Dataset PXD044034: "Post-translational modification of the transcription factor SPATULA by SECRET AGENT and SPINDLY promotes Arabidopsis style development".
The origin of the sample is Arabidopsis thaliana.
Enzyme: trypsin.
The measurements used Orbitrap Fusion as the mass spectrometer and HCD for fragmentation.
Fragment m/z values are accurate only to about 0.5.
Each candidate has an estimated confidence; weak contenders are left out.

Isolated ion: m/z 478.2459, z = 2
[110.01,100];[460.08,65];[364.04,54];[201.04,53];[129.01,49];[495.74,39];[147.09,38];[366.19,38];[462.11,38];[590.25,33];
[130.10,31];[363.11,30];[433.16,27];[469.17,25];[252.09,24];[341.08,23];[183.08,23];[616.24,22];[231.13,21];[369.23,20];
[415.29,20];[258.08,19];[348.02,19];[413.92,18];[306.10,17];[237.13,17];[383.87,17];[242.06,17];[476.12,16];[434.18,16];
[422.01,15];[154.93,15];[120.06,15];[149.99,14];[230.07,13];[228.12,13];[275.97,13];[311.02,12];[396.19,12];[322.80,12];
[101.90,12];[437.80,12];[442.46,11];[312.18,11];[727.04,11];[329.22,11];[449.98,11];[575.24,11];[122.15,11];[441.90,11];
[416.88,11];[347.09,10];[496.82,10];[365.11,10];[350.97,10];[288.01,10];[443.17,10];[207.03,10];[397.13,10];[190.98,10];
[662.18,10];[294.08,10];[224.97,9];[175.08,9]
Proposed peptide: EVHNLSEK
Conf.: high, 99%
Error: +0.2 ppm; Intensity explained: 42%; Backbone bonds with an ion: 7 of 7; Measured neutral mass: 954.477 Da; Order taken from the database: none
Matched peaks: 101.90 = a_1, 110.01 = imm H, 129.01 = y_1-H2O, 147.09 = y_1, 201.04 = a_2, 275.97 = y_2, 348.02 = b_3-H2O, 363.11 = y_3, 364.04 = y_6^2, 366.19 = b_3, 413.92 = y_7^2, 462.11 = b_4-H2O, 469.17 = precursor-H2O^2, 476.12 = y_4, 575.24 = b_5-H2O, 590.25 = y_5